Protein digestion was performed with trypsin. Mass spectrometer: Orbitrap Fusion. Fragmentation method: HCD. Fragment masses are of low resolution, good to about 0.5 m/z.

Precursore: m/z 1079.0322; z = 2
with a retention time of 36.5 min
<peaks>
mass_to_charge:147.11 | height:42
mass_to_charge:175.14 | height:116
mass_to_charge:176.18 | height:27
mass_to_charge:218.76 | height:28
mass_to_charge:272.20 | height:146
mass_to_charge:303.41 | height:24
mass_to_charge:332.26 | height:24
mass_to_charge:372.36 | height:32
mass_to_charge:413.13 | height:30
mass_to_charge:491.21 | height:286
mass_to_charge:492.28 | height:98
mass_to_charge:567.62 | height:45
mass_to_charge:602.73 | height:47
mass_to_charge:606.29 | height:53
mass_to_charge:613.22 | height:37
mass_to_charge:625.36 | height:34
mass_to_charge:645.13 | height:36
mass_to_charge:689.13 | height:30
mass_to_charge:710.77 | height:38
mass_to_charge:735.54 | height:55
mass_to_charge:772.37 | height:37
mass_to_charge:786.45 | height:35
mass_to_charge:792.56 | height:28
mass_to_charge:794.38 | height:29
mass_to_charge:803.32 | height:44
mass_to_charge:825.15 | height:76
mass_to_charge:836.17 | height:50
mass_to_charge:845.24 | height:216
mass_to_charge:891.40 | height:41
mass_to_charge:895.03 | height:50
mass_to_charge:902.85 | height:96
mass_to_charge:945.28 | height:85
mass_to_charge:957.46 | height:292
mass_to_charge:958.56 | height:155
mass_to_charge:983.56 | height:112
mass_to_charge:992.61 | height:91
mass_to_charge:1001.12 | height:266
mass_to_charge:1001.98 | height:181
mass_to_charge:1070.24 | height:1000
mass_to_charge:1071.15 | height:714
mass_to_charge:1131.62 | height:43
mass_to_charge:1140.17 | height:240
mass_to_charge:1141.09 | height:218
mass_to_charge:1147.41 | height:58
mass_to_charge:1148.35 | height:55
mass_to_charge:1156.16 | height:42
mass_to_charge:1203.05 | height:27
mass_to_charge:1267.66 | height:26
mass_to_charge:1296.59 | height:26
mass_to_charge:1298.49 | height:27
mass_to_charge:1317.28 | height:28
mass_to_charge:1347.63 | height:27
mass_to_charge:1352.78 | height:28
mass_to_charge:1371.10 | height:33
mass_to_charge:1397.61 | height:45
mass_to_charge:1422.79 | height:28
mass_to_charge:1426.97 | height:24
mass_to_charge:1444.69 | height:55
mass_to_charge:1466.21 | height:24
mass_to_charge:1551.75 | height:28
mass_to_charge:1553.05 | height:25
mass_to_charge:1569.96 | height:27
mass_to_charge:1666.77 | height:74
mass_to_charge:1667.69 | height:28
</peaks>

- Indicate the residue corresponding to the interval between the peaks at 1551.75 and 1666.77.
  That is a gap of 115.02, so it matches aspartate (D) (residue mass 115.03).

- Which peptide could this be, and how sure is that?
  [-17.0265]-QLEDTVALRQEREDSTQR
Certainty: 99%

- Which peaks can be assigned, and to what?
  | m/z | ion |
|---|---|
| 175.14 | y1 |
| 491.21 | y4 |
| 492.28 | y4 13C |
| 606.29 | y5 |
| 794.38 | y13 2+ |
| 845.24 | y14 2+ |
| 891.40 | y7 |
| 902.85 | y15 2+ |
| 1070.24 | parent-H2O 2+ |
| 1422.79 | b12 |
| 1551.75 | b13 |
| 1666.77 | b14 |
| 1667.69 | b14 13C |

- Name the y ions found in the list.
  y1, y4, y5, y7, y13, y14 and y15.

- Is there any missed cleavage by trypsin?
  2 altogether: after R9 and R12.

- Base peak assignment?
  The ion at m/z 1070.24 is parent-H2O 2+, corresponding to the whole peptide after loss of water.